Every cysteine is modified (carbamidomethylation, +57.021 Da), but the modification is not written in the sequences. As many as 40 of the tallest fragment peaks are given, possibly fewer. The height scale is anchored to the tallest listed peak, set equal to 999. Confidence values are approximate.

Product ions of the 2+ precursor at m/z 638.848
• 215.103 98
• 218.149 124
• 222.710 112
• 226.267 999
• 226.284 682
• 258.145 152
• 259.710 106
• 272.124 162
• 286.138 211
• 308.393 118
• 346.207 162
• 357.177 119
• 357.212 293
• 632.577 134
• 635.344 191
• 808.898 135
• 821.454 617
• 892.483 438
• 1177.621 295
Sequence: VN(deam)GLASVFAAGAAK
ID confidence: high, 99%
Next best: -
Modified residues: deamidation on N2
Explained intensity: 50%
Order not shown by the fragments: S6-V7, F8-A10, G11-A12, A13-K14
Fragment ions: 215.10 b2, 218.15 y2, 258.15 internal ASV, 272.12 b3, 286.14 internal N(deam)GL, 346.21 y4, 357.18 internal N(deam)GLA, 635.34 y7, 821.45 y9, 892.48 y10, 1177.62 y13

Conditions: Species listed for the study: Synechocystis sp. PCC 6803 and Chlamydomonas reinhardtii. Recorded for this sample: extract: co-immunoprecipitation eluate, in-gel trypsin digest. The protease here was trypsin. The peptide ions were fragmented by HCD.